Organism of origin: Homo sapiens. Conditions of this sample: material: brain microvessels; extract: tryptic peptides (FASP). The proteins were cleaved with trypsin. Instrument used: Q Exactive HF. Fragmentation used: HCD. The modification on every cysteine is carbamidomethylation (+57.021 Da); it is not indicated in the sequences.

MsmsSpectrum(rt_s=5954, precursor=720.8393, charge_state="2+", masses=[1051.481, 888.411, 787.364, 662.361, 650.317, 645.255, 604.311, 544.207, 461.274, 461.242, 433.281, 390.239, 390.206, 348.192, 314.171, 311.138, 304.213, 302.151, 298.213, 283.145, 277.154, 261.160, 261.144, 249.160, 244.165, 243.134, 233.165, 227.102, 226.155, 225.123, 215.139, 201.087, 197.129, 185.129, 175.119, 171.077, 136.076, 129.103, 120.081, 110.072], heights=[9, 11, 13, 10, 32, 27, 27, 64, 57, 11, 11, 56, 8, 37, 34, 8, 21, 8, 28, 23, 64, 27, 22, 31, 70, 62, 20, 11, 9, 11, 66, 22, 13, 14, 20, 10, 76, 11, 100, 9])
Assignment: ELFYTPEMADPK
How sure: probable
Modified residues: none
Precursor error: -0.2 ppm
Matched intensity: 44%
Protein: Agrin (AGRN, O00468)
Organism: Homo sapiens
Observed mass: 1439.664 Da
Cleavage: one end was not made by the enzyme
What each peak is:
immonium F 120.081
y1-18 129.103
immonium Y 136.076
a2 215.139
b2-18 225.123
y2-18 226.155
b2 243.134
y2 244.165
b3 390.206
int(PEMAD) 544.207
y7 787.364
y8 888.411
y9 1051.481